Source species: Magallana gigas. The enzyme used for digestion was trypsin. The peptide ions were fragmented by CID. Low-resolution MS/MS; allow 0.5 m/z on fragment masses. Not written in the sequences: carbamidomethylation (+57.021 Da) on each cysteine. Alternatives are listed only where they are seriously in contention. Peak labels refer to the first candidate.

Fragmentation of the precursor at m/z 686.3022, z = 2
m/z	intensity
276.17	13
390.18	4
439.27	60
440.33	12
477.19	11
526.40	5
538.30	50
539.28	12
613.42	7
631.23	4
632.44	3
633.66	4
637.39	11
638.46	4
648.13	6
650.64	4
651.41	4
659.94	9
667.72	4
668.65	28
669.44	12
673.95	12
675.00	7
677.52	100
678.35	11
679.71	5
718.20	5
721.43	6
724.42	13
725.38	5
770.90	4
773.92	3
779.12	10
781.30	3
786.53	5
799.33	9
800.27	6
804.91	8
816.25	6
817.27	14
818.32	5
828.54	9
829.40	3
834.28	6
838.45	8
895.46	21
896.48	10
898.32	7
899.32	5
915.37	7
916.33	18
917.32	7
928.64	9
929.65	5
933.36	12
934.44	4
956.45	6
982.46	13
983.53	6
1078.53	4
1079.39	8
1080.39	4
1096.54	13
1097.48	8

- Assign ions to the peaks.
  276.17  y2+ or b2+
390.18  b3+
439.27  y3+
440.33  y3+ M+1
477.19  b4+
538.30  y4+
539.28  y4+ M+1
631.23  b6-NH3+
637.39  y5+
638.46  y5+ M+1
648.13  b6+
677.52  parent-H2O++
718.20  b7-NH3+
724.42  y6+
725.38  y6+ M+1
816.25  b8-H2O+
817.27  b8-NH3+
818.32  b8-NH3+ M+1
834.28  b8+
838.45  y7+
895.46  y8+
896.48  y8+ M+1
915.37  b9-H2O+
916.33  b9-NH3+
917.32  b9-NH3+ M+1
933.36  b9+
934.44  b9+ M+1
982.46  y9+
983.53  y9+ M+1
1079.39  b10-NH3+
1080.39  b10-NH3+ M+1
1096.54  y10+
1097.48  y10+ M+1

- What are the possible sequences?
  CDNSGNSVVYTR
Estimated probability: 99%

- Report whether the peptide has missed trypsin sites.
  No, none.

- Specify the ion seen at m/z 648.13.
  m/z 648.13 is b6+: the first 6 residues (CDNSGN), charge 1+.

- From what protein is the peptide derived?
  Short-chain collagen C4 (A0A8W8IGW0), residues 26 to 37 (not unique: other genes encoding it, 2).